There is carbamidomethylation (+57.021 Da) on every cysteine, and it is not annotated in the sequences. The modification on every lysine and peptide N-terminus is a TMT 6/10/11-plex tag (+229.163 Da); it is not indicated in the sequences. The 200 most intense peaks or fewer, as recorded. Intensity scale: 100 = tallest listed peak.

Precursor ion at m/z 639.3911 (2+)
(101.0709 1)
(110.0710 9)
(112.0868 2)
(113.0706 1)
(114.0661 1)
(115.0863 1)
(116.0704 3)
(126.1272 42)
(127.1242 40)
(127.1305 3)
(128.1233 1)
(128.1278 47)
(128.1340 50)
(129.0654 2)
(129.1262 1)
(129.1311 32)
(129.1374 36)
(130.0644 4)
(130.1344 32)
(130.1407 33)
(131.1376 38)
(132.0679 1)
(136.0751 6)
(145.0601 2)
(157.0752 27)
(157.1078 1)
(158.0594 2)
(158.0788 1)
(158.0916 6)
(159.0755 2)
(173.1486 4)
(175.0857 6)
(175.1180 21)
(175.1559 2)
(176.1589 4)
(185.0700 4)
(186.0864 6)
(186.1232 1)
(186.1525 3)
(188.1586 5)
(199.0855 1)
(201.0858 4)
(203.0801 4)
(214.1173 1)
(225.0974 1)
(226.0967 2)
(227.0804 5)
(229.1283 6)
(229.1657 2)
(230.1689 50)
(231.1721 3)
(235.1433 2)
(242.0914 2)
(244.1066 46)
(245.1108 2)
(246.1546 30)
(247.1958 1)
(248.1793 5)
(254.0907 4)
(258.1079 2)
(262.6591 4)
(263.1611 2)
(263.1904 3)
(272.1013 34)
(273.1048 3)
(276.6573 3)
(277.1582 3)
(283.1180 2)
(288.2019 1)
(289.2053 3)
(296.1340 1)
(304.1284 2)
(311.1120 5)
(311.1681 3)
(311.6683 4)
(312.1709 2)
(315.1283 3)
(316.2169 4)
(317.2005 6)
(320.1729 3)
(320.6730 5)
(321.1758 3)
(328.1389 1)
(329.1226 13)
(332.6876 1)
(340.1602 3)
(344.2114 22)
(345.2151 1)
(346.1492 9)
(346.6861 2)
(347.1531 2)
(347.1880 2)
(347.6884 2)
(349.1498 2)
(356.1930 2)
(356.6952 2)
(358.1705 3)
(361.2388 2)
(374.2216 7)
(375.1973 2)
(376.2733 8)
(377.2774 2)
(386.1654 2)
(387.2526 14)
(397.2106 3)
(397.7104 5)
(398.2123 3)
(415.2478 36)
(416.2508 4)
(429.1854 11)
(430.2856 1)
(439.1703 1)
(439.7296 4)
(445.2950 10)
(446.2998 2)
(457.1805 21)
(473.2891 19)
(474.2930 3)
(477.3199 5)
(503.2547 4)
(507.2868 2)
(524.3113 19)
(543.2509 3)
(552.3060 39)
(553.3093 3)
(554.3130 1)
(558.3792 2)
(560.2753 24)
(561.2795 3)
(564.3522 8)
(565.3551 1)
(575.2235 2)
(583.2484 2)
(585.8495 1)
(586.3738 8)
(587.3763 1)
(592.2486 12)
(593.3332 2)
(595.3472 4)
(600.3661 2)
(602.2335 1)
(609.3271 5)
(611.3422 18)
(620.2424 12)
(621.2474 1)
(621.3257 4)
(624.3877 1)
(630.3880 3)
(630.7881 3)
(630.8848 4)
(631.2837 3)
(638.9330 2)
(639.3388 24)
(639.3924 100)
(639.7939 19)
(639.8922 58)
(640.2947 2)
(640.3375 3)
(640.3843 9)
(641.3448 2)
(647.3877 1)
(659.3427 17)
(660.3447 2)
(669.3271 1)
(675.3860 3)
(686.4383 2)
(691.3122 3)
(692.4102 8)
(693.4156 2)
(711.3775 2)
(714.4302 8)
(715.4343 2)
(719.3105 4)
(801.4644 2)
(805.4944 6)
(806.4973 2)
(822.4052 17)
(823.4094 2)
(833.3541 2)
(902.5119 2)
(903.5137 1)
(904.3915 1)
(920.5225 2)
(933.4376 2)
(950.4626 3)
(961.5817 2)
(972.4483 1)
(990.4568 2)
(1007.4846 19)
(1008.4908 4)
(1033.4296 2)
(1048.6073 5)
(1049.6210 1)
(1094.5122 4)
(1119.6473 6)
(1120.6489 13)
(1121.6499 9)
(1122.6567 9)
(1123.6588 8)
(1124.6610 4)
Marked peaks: [(101.0709, "Q immonium"), (126.1272, "reporter ion"), (127.1242, "reporter ion"), (127.1305, "reporter ion"), (128.1233, "reporter ion"), (128.1278, "reporter ion"), (128.1340, "reporter ion"), (129.1262, "reporter ion"), (129.1311, "reporter ion"), (129.1374, "reporter ion"), (130.1344, "reporter ion"), (130.1407, "reporter ion"), (131.1376, "reporter ion"), (230.1689, "tag ion"), (231.1721, "tag ion iso1"), (289.2053, "a1"), (317.2005, "b1"), (374.2216, "b2"), (376.2733, "y1"), (377.2774, "y1 iso1"), (445.2950, "a3"), (446.2998, "a3 iso1"), (473.2891, "b3"), (474.2930, "b3 iso1"), (477.3199, "y2"), (558.3792, "a4"), (564.3522, "y3"), (565.3551, "y3 iso1"), (586.3738, "b4"), (587.3763, "b4 iso1"), (630.3880, "prec-H2O++"), (630.8848, "prec-H2O++ iso1"), (639.3924, "prec++"), (639.8922, "prec++ iso1"), (675.3860, "y4-NH3"), (686.4383, "a5"), (692.4102, "y4"), (693.4156, "y4 iso1"), (714.4302, "b5"), (715.4343, "b5 iso1"), (801.4644, "b6"), (805.4944, "y5"), (806.4973, "y5 iso1"), (902.5119, "b7"), (903.5137, "b7 iso1"), (961.5817, "y7")]
Ranking:
#1 SGVIQSTK - probable
Mods: only the fixed ones | Elemental formula: C50[13C]8H102N12[15N]2O17 | Bond coverage: 7 of 7 | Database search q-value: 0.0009 | Protein match: Mitotic deacetylase associated SANT domain protein (Mideas, E9Q2I4) | Precursor neutral mass: 1276.768 Da | Order taken from the database: none

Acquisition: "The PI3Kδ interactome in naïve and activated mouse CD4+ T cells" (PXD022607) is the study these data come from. Species: Mus musculus. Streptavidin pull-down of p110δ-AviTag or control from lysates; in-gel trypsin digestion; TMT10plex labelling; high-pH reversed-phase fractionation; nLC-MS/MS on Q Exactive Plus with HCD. Sample conditions: material: CD4+ T cell blasts; extract: streptavidin affinity purification; mixed: p110δ-AviTag vs control pull-down, unstimulated vs TCR-stimulated. Enzymatic digestion was performed using trypsin. Acquisition details: instrument Q Exactive Plus, fragmentation HCD.